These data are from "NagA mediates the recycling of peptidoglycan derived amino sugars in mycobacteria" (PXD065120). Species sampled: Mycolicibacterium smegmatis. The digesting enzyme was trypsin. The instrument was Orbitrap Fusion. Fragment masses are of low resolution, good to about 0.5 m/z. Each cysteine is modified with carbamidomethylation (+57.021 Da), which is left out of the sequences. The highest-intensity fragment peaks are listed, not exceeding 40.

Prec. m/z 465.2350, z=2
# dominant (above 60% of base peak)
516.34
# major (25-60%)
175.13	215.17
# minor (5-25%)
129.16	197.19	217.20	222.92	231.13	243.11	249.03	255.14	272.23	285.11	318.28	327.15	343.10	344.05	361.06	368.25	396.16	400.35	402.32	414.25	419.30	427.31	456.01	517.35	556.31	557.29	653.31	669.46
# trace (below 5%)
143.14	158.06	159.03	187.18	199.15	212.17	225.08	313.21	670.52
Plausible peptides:
1) EFHPFPR [0.99]
Elemental formula: C45H60N12O10; Precursor error: -0.1 ppm; Matched intensity: 54%; Cleavages seen: 5 of 6; Protein: Methanol:N,N-dimethyl-4-nitrosoaniline oxidoreductase (MSMEI_6081, I7GAD7); Residues: 15-21; Order not shown by the fragments: E1-F2
What each peak is:
y1-NH3 158.06
y1 175.13
a2 249.03
y2-NH3 255.14
y2 272.23
y5 2+ 327.15
b3-H2O 396.16
y3-NH3 402.32
b3 414.25
y3 419.30
y4 516.34
y4 isotope 517.35
y5 653.31